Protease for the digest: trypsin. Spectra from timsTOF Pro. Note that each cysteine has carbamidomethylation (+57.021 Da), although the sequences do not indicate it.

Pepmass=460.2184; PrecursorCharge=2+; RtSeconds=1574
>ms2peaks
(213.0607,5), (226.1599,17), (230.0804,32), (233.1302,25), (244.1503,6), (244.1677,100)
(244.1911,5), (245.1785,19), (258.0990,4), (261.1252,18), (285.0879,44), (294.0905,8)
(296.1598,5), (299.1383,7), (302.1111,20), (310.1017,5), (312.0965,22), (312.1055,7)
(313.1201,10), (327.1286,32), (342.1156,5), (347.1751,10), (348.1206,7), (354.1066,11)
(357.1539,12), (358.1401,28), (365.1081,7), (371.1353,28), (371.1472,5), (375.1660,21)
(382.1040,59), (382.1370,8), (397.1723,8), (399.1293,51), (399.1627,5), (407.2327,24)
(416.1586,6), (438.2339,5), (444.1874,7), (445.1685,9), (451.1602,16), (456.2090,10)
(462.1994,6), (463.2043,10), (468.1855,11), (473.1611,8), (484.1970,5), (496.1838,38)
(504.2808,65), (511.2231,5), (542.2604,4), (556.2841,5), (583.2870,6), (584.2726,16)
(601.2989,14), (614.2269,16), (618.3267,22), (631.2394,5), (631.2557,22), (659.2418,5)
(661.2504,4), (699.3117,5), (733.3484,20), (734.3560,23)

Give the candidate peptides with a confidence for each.
WDNPYPK [98%]

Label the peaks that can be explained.
244.1677 (y2), 302.1111 (b2), 327.1286 (int DNP), 375.1660 (int NPY), 399.1293 (b3-NH3), 407.2327 (y3), 416.1586 (b3), 496.1838 (b4-NH3), 504.2808 (y4), 601.2989 (y5-NH3), 618.3267 (y5), 659.2418 (b5-NH3), 733.3484 (y6)

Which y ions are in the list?
y2, y3, y4, y5 and y6.

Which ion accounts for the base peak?
The peak at m/z 244.1677 comes from y2, that is, the last 2 residues (PK), charge 1+.

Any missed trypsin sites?
It has none.

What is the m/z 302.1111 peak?
The peak at m/z 302.1111 belongs to b2, i.e. the first 2 residues (WD), charge 1+.